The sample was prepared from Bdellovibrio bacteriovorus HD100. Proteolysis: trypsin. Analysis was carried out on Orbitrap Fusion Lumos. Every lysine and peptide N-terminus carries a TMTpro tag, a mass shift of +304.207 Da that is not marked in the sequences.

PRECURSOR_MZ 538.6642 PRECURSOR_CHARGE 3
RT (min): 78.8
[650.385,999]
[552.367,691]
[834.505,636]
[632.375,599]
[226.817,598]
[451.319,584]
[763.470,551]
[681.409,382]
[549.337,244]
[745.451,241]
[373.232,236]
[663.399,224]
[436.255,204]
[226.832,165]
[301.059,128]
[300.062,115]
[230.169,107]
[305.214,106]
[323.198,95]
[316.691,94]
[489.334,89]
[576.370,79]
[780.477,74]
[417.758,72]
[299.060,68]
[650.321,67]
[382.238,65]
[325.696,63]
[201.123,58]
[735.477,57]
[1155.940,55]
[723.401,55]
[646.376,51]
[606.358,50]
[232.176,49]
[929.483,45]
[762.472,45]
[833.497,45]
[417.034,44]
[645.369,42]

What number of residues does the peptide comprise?
9 residues long.

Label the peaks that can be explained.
{"y1": 451.319, "y2": 552.367, "y3": 681.409, "y4": 780.477, "b1": 436.255, "b2": 549.337, "b3": 650.385, "b4": 763.470, "b5": 834.505, "y3-18": 663.399, "y4-18": 762.472, "y5-18": 833.497, "b3-18": 632.375, "b4-18": 745.451, "a4": 735.477, "tag ion": 305.214}

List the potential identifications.
1. MLTLAVETK (99%)